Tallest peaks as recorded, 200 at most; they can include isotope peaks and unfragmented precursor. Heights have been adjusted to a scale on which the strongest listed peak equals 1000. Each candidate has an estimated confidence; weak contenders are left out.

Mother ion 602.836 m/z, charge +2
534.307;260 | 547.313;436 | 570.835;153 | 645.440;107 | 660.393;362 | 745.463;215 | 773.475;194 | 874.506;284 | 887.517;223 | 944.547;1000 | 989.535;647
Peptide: M(ox)LGNLLGTLEK, firm, 99%
Modifications: oxidation on M1
Elemental formula: C52H93N13O17S
Intensity explained: 61%
Backbone bonds with an ion: 5 of 10
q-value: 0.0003
Precursor neutral mass: 1203.657 Da
Ions assigned: 547.313 (y5), 570.835 (precursor-CH4SO^2), 660.393 (y6), 773.475 (y7), 887.517 (y8), 944.547 (y9)

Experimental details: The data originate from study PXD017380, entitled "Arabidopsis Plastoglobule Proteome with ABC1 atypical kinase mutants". Taxon: Arabidopsis thaliana. Sample details: strain: Col-0; time: 2.5 weeks growth; medium: soil, 16 hour photoperiod. The proteins had been digested by trypsin. Instrument of acquisition: Q Exactive.